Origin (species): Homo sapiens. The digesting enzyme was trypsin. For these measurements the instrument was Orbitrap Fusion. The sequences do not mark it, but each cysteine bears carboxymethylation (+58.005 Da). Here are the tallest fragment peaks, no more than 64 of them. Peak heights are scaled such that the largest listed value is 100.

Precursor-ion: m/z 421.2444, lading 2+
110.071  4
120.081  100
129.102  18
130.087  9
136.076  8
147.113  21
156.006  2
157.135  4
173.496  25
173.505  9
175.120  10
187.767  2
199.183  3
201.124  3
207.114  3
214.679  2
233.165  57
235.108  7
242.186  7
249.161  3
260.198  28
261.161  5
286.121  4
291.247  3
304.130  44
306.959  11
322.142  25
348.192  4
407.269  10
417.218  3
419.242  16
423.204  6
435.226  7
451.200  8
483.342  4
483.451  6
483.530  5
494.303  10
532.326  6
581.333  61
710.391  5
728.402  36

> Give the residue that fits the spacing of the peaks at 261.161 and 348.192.
Measured gap 87.031 versus residue mass 87.032: a match to serine (S).

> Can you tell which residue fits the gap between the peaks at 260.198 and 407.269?
The spacing comes out at 147.071. That corresponds to phenylalanine (F), residue mass 147.068.

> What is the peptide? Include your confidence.
LFSSFLK
Estimated probability: 99%
Other possibilities: n/a

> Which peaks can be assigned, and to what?
y1: 147.113
y2: 260.198
y3: 407.269
y4: 494.303
y5: 581.333
y6: 728.402
b2: 261.161
b3: 348.192
b4: 435.226
y1-H2O: 129.102
y1-NH3: 130.087
y2-H2O: 242.186
y6-H2O: 710.391
b4-H2O: 417.218
a2: 233.165
internal FS-CO: 207.114
internal FS: 235.108
internal FSS-H2O: 304.130
internal FSS: 322.142
imm F: 120.081